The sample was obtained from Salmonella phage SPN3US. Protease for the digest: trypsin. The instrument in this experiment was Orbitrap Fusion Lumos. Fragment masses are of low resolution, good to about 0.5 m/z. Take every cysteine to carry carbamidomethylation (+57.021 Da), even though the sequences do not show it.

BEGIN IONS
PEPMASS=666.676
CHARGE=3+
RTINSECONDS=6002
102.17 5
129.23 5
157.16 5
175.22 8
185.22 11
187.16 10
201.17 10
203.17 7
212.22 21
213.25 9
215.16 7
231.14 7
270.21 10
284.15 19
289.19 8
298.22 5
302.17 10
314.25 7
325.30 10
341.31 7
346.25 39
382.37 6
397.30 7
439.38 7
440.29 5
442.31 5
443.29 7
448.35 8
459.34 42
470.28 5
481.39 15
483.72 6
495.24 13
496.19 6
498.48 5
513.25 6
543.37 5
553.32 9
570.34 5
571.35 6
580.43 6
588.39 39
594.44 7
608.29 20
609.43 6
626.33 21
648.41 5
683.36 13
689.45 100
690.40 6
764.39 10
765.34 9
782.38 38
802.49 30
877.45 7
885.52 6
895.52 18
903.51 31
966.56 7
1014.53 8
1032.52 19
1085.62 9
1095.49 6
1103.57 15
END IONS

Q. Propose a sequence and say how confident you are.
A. EGDPNIGVIAETLTELGNR, 0.99

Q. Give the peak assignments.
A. 175.22 -> y1, 289.19 -> y2, 346.25 -> y3, 459.34 -> y4, 588.39 -> y5, 689.45 -> y6, 802.49 -> y7, 903.51 -> y8, 1032.52 -> y9, 1103.57 -> y10, 187.16 -> b2, 302.17 -> b3, 513.25 -> b5, 626.33 -> b6, 683.36 -> b7, 782.38 -> b8, 895.52 -> b9, 448.35 -> b9²⁺, 966.56 -> b10, 483.72 -> b10²⁺, 1095.49 -> b11, 157.16 -> y1-H2O, 442.31 -> y4-NH3, 570.34 -> y5-H2O, 571.35 -> y5-NH3, 885.52 -> y8-H2O, 1085.62 -> y10-H2O, 543.37 -> y10-H2O²⁺, 284.15 -> b3-H2O, 495.24 -> b5-H2O, 608.29 -> b6-H2O, 764.39 -> b8-H2O, 439.38 -> b9-H2O²⁺, 102.17 -> a1, 609.43 -> b6-H2O+i, 690.40 -> y6+i

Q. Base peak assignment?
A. It is y6 at m/z 689.45: the last 6 residues (TELGNR), charge 1+.

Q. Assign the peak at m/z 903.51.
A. m/z 903.51 = y8; the last 8 residues (TLTELGNR), charge 1+.